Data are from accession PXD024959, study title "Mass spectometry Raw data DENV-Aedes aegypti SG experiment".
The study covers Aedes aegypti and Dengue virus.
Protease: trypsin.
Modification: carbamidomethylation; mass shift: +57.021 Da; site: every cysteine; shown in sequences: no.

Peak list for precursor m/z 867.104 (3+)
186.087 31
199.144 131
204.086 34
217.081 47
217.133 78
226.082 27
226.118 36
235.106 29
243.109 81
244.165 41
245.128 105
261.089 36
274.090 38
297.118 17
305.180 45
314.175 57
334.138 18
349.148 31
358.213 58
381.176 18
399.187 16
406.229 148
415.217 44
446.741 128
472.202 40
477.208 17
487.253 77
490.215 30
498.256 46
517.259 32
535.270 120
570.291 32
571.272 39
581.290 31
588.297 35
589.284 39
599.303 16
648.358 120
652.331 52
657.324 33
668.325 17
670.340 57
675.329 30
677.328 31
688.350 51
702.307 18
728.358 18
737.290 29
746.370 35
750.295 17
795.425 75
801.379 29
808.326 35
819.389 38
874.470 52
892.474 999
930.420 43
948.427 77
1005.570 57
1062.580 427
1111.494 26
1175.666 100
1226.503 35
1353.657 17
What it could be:
- VVDTTTAMEYANQLGIPFLETSAK (firm)
Modified residues: none | Formula: C115H183N27O39S | Theoretical neutral mass: 2598.2887 Da | Intensity explained: 79% | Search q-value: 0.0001 | Protein's organism: Aedes aegypti | Precursor neutral mass: 2598.290 Da
Marked peaks: y8+ at 892.474, y10+ at 1062.580, y4+ at 406.229, b2+ at 199.144, y8++ at 446.741, y5+ at 535.270, y6+ at 648.358, int(PF) at 245.128, y11+ at 1175.666, int(NQ) at 243.109, int(PF-CO) at 217.133, int(PFLE) at 487.253, b9+ at 948.427, y7+ at 795.425, int(IPF) at 358.213, b7-H2O+ at 670.340, y8-H2O+ at 874.470, b7+ at 688.350, int(DT) at 217.081, b5-H2O+ at 498.256, y3+ at 305.180, b4+ at 415.217, b9-H2O+ at 930.420, b8+ at 819.389, int(ME) at 261.089, int(PFLET) at 588.297, y5-H2O+ at 517.259, int(YAN) at 349.148, int(AN) at 186.087, int(PFLETS) at 675.329, b8-H2O+ at 801.379, int(YA) at 235.106, b10+ at 1111.494, int(YANQ) at 477.208, b6-H2O+ at 599.303